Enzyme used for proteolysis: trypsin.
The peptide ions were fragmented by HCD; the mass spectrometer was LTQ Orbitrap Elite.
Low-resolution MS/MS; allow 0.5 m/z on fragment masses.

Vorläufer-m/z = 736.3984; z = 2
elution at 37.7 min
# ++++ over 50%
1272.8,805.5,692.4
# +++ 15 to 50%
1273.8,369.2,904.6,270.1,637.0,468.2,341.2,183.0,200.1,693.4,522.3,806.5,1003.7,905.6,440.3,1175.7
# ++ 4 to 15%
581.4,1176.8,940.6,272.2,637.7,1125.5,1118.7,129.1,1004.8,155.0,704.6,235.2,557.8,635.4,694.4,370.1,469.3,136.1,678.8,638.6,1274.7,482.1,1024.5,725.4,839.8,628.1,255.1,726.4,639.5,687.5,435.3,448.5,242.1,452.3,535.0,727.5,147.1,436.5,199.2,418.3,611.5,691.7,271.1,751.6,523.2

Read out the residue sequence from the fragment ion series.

The precursor's neutral mass is 1470.782 Da, given m/z 736.3984 and charge 2+.

y-ion series, C-terminus onward, starting at 19.018 (water plus a proton):
y2 272.2: +253.2 = tentatively P + R, order unknown
y3 435.3: +163.1 = Y
y4 522.3: +87.0 = S
y5 635.4: +113.1 = L/I
y6 692.4: +57.0 = G
y7 805.5: +113.1 = L/I
y8 904.6: +99.1 = V
y9 1003.7: +99.1 = V
y10 1118.7: +115.0 = D
y11 1175.7: +57.0 = G
y12 1272.8: +97.1 = P
Gap from the last y ion to MH+: 199.0 = tentatively A + K/Q, order unknown

Combined: [199.0]PGDVVLGLSY[253.2]. These steps give only the mass of each gap. L = Leu or Ile.

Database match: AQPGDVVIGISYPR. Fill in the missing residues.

199.0: AQ, 199.096 by calculation
253.2: PR, 253.154 by calculation
The peptide's calculated mass is 1470.783 Da.

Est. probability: 99%
Labelled peaks: imm(Y) at 136.1, b2-NH3 at 183.0, b2 at 200.1, y2 at 272.2, y3-NH3 at 418.3, y3 at 435.3, b5-NH3 at 452.3, y4 at 522.3, y4 isotope at 523.2, y5 at 635.4, y12 2+ at 637.0, y6 at 692.4, y6 isotope at 693.4, y7 at 805.5, y7 isotope at 806.5, y8 at 904.6, y8 isotope at 905.6, y9 at 1003.7, y9 isotope at 1004.8, y10 at 1118.7, y11 at 1175.7, y11 isotope at 1176.8, y12 at 1272.8, y12 isotope at 1273.8